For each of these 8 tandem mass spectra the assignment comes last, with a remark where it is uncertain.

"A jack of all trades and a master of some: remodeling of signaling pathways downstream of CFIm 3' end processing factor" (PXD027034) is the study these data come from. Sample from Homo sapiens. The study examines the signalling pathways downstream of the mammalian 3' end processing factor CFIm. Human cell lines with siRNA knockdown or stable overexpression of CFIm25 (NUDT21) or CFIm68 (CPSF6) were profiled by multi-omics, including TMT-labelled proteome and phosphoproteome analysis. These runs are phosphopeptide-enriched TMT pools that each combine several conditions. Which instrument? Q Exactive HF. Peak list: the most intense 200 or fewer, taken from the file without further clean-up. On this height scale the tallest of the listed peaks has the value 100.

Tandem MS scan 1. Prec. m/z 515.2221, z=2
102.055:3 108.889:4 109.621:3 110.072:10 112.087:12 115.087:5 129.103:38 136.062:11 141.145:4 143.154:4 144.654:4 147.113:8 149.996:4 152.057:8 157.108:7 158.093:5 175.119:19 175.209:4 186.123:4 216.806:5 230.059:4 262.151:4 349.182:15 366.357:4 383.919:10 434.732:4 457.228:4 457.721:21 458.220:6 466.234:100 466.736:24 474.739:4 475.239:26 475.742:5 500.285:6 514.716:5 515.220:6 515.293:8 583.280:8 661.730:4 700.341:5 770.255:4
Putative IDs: no reliable match

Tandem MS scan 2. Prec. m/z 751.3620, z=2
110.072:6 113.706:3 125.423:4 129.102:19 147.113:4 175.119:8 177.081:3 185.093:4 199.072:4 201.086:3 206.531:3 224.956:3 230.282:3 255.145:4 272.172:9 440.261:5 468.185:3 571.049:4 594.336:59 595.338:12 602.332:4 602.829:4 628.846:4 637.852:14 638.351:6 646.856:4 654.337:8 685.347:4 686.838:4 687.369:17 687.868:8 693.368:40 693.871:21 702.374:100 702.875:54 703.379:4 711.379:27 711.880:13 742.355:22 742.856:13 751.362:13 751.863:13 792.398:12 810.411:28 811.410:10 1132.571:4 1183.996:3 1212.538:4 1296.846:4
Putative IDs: no confident match

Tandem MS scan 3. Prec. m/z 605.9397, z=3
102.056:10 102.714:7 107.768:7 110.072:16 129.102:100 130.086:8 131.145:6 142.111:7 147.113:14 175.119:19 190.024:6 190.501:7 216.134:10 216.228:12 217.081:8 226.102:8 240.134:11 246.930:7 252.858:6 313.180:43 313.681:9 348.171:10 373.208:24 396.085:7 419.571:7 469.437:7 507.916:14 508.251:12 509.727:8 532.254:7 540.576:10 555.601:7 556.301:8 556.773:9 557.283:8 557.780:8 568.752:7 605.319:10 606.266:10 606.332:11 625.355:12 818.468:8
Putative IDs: not identified

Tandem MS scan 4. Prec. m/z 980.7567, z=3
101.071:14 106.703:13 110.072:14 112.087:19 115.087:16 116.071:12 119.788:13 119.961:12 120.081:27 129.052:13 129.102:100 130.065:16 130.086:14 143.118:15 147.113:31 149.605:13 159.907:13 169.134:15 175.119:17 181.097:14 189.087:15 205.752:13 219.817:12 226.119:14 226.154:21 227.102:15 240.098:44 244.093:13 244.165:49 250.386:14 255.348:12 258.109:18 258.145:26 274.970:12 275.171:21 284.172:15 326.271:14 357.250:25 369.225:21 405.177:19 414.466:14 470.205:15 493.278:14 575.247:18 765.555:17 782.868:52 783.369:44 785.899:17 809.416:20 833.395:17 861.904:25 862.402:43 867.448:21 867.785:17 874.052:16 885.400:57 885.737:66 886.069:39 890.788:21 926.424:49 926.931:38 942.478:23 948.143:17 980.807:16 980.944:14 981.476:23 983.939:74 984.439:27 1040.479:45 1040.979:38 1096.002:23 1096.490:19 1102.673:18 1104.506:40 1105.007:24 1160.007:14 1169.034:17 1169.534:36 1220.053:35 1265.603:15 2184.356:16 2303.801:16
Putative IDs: {"TSS[Phospho]FTEQLDEGTPNRESGDTQSFAQK": "70%", "TSSFT[Phospho]EQLDEGTPNRESGDTQSFAQK": "10%", "T[Phospho]SSFTEQLDEGTPNRESGDTQSFAQK": "10%", "TS[Phospho]SFTEQLDEGTPNRESGDTQSFAQK": "10%"}
The fragments leave the site open.
Source protein: Golgin subfamily A member 4 (GOLGA4, Q13439)
Peak labels for the first candidate: 129.102 [y1-H2O], 983.939 [y18(2+)], 782.868 [y14(2+)], 926.424 [y17(2+)], 1040.479 [y19(2+)], 783.369 [y14(2+) M+1], 862.402 [y23(3+)], 1104.506 [y20(2+)], 926.931 [y17(2+) M+1], 1040.979 [y19(2+) M+1], 1169.534 [y21(2+) M+1], 147.113 [y1], 984.439 [y18(2+) M+1], 120.081 [imm F], 258.145 [y2-NH3], 861.904 [y16(2+)], 1105.007 [y20(2+) M+1], 1096.002 [y20-NH3(2+)], 275.171 [y2], 809.416 [y7], 112.087 [imm R-NH3], 405.177 [b4-H3PO4], 1096.490 [y20-NH3(2+) M+1], 258.109 [b3-H3PO4], 833.395 [y15(2+)], 1169.034 [y21(2+)], 189.087 [b2], 493.278 [y4], 101.071 [imm Q], 130.086 [y1-NH3]

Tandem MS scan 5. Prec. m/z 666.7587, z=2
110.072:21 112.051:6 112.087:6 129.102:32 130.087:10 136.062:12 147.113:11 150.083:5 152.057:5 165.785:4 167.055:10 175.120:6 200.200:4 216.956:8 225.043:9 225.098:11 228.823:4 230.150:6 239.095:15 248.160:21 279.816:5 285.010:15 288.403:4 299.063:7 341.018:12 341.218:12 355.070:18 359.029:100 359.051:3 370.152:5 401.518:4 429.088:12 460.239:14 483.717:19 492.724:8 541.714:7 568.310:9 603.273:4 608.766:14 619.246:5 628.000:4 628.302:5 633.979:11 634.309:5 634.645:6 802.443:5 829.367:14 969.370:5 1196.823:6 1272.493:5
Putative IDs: no reliable match

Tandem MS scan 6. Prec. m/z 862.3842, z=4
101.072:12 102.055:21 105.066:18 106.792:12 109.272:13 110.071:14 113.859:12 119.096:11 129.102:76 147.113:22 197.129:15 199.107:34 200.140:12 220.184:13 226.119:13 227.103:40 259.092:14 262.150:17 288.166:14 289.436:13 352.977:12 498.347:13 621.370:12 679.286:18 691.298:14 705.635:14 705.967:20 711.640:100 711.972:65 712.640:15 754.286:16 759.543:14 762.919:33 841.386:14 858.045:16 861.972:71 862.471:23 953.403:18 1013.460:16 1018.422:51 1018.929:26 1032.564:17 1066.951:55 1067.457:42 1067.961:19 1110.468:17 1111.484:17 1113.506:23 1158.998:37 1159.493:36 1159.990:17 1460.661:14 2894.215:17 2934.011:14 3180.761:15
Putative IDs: unknown

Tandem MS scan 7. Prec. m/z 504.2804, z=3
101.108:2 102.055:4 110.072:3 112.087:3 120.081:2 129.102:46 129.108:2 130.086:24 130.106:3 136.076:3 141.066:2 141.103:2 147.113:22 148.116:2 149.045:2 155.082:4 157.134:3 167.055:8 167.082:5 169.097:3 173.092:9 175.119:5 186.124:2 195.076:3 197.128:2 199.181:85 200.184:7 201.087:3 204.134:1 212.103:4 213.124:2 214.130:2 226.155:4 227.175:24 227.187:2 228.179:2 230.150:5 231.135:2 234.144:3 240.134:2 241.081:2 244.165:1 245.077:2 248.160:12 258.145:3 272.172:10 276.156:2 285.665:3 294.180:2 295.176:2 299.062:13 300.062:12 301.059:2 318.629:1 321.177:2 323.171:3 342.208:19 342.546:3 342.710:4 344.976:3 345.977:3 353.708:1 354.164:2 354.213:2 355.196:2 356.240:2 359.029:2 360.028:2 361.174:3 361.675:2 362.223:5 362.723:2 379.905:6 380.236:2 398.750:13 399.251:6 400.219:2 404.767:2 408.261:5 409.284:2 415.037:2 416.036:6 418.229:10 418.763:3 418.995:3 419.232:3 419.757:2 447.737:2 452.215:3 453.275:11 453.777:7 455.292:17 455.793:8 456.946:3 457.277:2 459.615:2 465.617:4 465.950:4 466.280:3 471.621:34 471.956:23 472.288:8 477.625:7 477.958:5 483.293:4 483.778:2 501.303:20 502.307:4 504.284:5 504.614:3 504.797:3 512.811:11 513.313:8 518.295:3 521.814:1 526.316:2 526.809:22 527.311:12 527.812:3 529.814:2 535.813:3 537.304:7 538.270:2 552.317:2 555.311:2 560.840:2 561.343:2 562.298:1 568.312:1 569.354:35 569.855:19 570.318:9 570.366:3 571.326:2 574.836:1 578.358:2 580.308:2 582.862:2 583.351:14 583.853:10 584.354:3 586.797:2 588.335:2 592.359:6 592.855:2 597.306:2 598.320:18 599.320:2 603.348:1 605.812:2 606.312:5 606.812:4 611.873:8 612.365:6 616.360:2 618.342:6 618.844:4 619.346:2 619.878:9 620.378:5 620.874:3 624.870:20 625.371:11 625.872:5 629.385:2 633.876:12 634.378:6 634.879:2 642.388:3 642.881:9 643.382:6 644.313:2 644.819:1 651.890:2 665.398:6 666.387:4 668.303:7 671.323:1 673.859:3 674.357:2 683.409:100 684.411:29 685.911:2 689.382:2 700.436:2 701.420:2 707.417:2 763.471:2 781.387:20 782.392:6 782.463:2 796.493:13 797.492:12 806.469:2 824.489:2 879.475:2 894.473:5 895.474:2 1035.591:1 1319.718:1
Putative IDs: {"AKRPNRLS[Phospho]FITK": "95%"}
Precursor error: +0.8 ppm | Bond coverage: 5 of 11 | Source protein: Insulin receptor substrate 4 (IRS4, O14654)
Peak labels: 129.102 [y1-H2O], 471.621 [precursor-H3PO4(3+)], 130.086 [y1-NH3], 471.956 [precursor-H3PO4(3+) M+1], 526.809 [b9-H3PO4(2+)], 147.113 [y1], 583.351 [b10-H3PO4(2+)], 633.876 [b11-H3PO4(2+)], 527.311 [b9-H3PO4(2+) M+1], 248.160 [y2], 453.275 [b8-H3PO4(2+)], 583.853 [b10-H3PO4(2+) M+1], 472.288 [precursor-H3PO4(3+) M+2], 453.777 [b8-H3PO4(2+) M+1], 634.378 [b11-H3PO4(2+) M+1], 504.284 [precursor(3+)], 230.150 [y2-H2O], 362.223 [b6(2+)], 673.859 [b11-H2O(2+)], 584.354 [b10-H3PO4(2+) M+2], 504.614 [precursor(3+) M+1], 112.087 [imm R-NH3], 130.106 [y1-H2O M+1], 527.812 [b9-H3PO4(2+) M+2], 418.763 [b7(2+)], 356.240 [b3], 120.081 [imm F], 634.879 [b11-H3PO4(2+) M+2], 362.723 [b6(2+) M+1], 148.116 [y1 M+1], 101.108 [imm K], 674.357 [b11-H2O(2+) M+1], 231.135 [y2-NH3], 353.708 [b6-NH3(2+)]

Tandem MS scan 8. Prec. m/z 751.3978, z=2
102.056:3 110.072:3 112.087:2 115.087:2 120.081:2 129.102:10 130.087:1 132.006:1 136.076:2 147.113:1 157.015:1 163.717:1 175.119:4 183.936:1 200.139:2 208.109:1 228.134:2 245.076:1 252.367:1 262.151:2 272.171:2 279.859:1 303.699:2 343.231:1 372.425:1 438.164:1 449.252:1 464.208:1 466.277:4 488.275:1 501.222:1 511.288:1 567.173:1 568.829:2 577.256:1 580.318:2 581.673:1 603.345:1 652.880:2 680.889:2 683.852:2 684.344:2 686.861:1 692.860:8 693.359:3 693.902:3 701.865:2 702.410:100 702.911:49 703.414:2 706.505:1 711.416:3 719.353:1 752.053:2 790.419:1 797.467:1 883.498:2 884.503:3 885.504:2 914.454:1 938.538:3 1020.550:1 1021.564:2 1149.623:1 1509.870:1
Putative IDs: {"VVS[Phospho]STRLVNPPPR": "85%", "VVSS[Phospho]TRLVNPPPR": "10%", "VVSST[Phospho]RLVNPPPR": "5%"}
The fragments leave the site open.
Precursor error: -0.2 ppm | Bond coverage: 6 of 12 | Source protein: Poly(A) polymerase alpha (PAPOLA, P51003)
Peak labels for the first candidate: 702.410 [precursor-H3PO4(2+)], 702.911 [precursor-H3PO4(2+) M+1], 692.860 [y12-H2O(2+)], 175.119 [y1], 466.277 [y4], 938.538 [b9-H3PO4], 693.359 [y12-H2O(2+) M+1], 568.829 [y10(2+)], 272.171 [y2], 112.087 [imm R-NH3], 703.414 [precursor-H3PO4(2+) M+2], 580.318 [y5], 701.865 [y12(2+)], 652.880 [y12-H3PO4(2+)], 449.252 [y4-NH3], 603.345 [y11-H3PO4(2+)]